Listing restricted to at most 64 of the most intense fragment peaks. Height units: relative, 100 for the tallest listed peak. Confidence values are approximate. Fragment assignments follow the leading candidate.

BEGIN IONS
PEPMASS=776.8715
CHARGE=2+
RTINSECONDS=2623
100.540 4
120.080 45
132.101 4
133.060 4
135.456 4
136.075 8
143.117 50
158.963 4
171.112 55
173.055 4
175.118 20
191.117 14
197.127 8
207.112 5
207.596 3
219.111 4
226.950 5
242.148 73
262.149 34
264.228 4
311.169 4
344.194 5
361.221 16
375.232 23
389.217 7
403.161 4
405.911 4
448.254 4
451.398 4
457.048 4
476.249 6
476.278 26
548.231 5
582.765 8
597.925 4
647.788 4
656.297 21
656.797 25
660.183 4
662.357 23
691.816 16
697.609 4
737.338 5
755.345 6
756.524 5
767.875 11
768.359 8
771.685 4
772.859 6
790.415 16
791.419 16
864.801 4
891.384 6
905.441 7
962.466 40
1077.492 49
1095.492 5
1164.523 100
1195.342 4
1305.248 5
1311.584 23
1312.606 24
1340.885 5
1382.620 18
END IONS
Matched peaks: 120.080 immonium F; 143.117 a2; 171.112 b2; 173.055 DG internal; 175.118 y1; 191.117 AF-28 internal; 219.111 AF internal; 242.148 b3; 262.149 y2; 361.221 a4; 375.232 y3; 389.217 b4; 448.254 a5; 476.249 b5; 476.278 y4; 582.765 y10^2; 647.788 y11-17^2; 656.297 y11^2; 656.797 y11^2 iso1; 662.357 y5; 691.816 y12^2; 768.359 precursor-17^2; 790.415 y6; 791.419 y6 iso1; 891.384 b9; 905.441 y7; 962.466 y8; 1077.492 y9; 1164.523 y10; 1311.584 y11; 1382.620 y12
Rank 1: GLAFSDGDQWTLSR (0.99)
Calculated mass: 1551.7318 Da
Precursor mass error: -2.1 ppm
Bonds covered: 12 of 13
Residues the ladder does not order: G1-L2

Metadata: Species of origin: Homo sapiens. Trypsin digestion, strong anion exchange enrichment with 0.4/0.8/1.6 M NaCl elution, chondroitinase ABC partial depolymerization; LC-MS/MS with HCD on Q Exactive (some on Orbitrap Fusion); variable collision energy and sodium adducts. Sample conditions: material: urine. Fragmentation mode: HCD.